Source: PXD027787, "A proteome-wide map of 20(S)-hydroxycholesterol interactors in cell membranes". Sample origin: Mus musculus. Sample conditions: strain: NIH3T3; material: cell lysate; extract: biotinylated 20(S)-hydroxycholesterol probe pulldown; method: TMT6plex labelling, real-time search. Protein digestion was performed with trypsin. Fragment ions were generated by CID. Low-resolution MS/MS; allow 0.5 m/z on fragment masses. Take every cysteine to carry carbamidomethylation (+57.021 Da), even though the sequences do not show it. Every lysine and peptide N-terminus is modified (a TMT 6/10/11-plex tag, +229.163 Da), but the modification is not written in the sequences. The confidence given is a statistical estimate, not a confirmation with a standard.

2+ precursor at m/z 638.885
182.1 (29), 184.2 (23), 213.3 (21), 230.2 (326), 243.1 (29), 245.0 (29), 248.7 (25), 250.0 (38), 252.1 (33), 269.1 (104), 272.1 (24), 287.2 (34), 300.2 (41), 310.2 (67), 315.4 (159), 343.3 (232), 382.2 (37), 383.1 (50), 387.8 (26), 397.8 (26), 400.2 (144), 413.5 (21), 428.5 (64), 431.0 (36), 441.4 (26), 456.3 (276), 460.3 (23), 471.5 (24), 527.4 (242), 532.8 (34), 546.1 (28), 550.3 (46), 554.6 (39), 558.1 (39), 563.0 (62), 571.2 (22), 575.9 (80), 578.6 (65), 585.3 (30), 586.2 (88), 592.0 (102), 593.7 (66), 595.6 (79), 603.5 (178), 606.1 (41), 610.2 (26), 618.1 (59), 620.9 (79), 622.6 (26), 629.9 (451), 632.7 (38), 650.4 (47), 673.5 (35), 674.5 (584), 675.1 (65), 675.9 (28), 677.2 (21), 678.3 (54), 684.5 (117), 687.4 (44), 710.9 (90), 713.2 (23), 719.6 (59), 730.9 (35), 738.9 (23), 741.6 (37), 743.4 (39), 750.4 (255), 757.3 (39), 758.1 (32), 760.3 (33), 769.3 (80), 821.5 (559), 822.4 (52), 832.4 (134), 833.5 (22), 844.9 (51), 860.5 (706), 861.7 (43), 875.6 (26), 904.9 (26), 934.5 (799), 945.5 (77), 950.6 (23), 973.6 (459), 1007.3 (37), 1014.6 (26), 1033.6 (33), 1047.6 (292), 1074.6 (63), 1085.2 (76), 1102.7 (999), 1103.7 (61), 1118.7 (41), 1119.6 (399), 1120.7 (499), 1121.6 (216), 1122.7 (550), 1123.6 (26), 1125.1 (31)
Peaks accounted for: 1102.7 (b7) | 934.5 (y7) | 860.5 (b5) | 674.5 (b4) | 821.5 (y6) | 973.6 (b6) | 629.9 (precursor-H2O^2) | 456.3 (b2) | 750.4 (y5) | 527.4 (b3) | 343.3 (b1) | 603.5 (y4) | 315.4 (a1) | 400.2 (y3-NH3) | 586.2 (y4-NH3) | 1103.7 (b7+i) | 822.4 (y6+i) | 861.7 (b5+i) | 585.3 (y4-H2O)
Rank 1: LIAFWLER
P(correct): 0.99
PTMs: only the fixed ones | Formula: C60[13C]4H98N13[15N]O13 | Theoretical neutral mass: 1275.7542 Da | Matched intensity: 53% | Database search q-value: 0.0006 | Neutral mass: 1275.755 Da